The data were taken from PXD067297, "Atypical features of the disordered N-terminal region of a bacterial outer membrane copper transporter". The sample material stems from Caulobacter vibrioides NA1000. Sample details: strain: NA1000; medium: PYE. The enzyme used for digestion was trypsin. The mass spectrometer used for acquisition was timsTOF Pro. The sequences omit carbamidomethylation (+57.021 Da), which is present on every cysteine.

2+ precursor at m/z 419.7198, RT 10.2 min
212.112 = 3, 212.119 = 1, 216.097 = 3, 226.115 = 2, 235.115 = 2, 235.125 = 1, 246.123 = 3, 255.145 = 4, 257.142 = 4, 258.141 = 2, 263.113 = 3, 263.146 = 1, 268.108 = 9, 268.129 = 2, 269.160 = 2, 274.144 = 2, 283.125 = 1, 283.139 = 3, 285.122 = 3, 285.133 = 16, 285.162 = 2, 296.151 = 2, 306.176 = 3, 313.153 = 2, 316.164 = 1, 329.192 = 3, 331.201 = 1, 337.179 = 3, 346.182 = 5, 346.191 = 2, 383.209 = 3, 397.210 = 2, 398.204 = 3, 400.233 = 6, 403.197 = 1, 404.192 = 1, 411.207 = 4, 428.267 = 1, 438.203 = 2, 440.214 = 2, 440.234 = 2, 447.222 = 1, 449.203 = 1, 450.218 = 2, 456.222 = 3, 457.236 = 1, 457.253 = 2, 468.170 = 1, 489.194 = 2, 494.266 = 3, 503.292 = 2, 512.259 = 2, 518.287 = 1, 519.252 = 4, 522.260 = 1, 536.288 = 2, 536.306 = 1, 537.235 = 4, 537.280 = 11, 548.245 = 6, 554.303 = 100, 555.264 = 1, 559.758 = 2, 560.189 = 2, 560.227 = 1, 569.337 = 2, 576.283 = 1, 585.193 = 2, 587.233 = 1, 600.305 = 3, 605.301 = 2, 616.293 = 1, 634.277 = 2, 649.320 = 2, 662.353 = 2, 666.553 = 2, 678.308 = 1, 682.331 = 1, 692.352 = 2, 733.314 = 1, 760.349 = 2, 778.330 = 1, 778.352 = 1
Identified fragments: y_3 at 329.19; y_4 at 400.23; y_5 at 457.25; y_6 at 554.30; y_7^2 at 346.18; b_2 at 285.13; y_2-17 at 255.15; y_4-17 at 383.21; y_6-17 at 537.28; a_2 at 257.14; precursor-17^2 at 411.21; internal PGAG at 283.14
Ranked matches: {"FHPGAGPR": "99%"}
Formula: C38H55N13O9; Bonds covered: 5 of 7; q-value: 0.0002; Protein match: Sulfur carrier protein FdhD (fdhD, A0A0H3C7T3); Protein positions: 89-96; Taxon: Caulobacter vibrioides; Order taken from the database: G6-R8